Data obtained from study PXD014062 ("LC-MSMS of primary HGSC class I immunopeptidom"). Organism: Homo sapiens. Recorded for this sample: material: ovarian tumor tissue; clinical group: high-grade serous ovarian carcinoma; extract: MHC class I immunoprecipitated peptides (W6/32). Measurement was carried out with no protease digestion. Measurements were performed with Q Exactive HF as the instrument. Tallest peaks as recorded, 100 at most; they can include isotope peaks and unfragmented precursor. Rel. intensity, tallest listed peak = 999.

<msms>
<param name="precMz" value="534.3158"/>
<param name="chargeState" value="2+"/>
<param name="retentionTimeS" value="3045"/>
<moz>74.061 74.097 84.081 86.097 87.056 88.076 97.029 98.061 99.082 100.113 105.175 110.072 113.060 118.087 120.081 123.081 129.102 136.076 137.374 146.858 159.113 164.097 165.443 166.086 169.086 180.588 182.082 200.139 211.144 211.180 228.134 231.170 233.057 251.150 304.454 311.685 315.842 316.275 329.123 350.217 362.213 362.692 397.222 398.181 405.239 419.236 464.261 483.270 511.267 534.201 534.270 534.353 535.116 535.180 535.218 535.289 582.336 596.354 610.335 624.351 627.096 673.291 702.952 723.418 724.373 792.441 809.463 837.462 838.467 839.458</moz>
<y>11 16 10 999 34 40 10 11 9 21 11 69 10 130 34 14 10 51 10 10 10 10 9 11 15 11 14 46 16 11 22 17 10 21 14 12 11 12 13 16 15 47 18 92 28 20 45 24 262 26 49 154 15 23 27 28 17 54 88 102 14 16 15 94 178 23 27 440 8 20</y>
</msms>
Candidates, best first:
#1 IPYHIVNIV	very high
Chemical formula: C52H82N12O12; Protein's organism: Homo sapiens; Measured neutral mass: 1066.617 Da
Ions assigned: 86.097 -> imm L/I, 837.462 -> b7, 511.267 -> b4, 724.373 -> int PYHIVN, 118.087 -> y1, 624.351 -> b5, 723.418 -> b6, 398.181 -> int PYH, 610.335 -> int PYHIV, 110.072 -> imm H, 596.354 -> a5, 136.076 -> imm Y, 200.139 -> int NI-CO, 464.261 -> int HIVN, 87.056 -> imm N, 809.463 -> a7, 483.270 -> a4, 228.134 -> int NI, 251.150 -> int HI, 419.236 -> b7 2+, 231.170 -> y2, 211.144 -> b2, 350.217 -> int HIV, 362.213 -> b6 2+, 838.467 -> b7 13C